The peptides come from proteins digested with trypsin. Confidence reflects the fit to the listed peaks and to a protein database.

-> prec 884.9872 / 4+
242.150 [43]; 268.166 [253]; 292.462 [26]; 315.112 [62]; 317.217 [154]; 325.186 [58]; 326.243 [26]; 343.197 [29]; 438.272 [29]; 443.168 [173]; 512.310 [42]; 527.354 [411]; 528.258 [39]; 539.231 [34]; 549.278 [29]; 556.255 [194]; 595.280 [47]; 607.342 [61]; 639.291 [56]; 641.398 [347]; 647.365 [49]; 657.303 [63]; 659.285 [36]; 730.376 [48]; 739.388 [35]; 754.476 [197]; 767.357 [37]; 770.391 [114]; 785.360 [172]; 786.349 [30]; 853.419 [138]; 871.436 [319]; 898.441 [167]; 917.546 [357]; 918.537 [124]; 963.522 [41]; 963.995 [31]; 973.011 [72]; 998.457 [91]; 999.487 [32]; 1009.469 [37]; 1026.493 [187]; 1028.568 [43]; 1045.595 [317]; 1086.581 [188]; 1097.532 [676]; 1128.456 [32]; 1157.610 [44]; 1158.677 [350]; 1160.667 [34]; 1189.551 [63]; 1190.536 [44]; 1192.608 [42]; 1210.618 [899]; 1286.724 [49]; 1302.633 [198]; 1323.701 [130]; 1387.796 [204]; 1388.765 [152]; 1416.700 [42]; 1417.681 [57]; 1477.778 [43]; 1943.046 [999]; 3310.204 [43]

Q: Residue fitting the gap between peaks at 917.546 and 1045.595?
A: The gap comes to 128.049. The residue that fits is glutamine (Q), residue mass 128.059.

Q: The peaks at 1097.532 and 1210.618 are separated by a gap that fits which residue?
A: The observed gap, 113.086, agrees with the residue mass of leucine or isoleucine (L/I), 113.084.

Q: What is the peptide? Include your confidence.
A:
1. VLLGEEETPEILATVPGC[+57.0215]QLTQLQYINPLLGK, 0.90

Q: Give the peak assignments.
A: {"1943.046": "y_17", "1210.618": "b_11", "1097.532": "b_10", "527.354": "y_5", "917.546": "y_8", "1158.677": "y_10", "641.398": "y_6", "871.436": "b_8", "1045.595": "y_9", "1387.796": "y_12", "754.476": "y_7", "556.255": "internal PGC[+57.0215]QL", "443.168": "internal PGC[+57.0215]Q", "317.217": "y_3", "853.419": "b_8-18", "1323.701": "b_12", "770.391": "b_7", "657.303": "internal PGC[+57.0215]QLT", "315.112": "internal PGC[+57.0215]", "325.186": "internal INP", "1286.724": "y_11", "1477.778": "b_14-18", "242.150": "internal QL", "1028.568": "y_9-17", "512.310": "b_5", "1192.608": "b_11-18", "963.522": "y_17-17^2+", "343.197": "internal QLT", "438.272": "internal INPL", "326.243": "b_3"}

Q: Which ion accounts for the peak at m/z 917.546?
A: Ion y_8 is the peak at m/z 917.546: the last 8 residues (YINPLLGK), charge 1+.

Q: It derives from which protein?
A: isoleucine--tRNA ligase (SMACR_00199, A0A8S9A8X1), residues 167 to 198.

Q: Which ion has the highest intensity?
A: m/z: 1943.046 | Ion: y_17 | Description: the last 17 residues (PGCQLTQLQYINPLLGK), charge 1+

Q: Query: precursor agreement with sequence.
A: +9.9 ppm, based on a calculated m/z of 884.9785.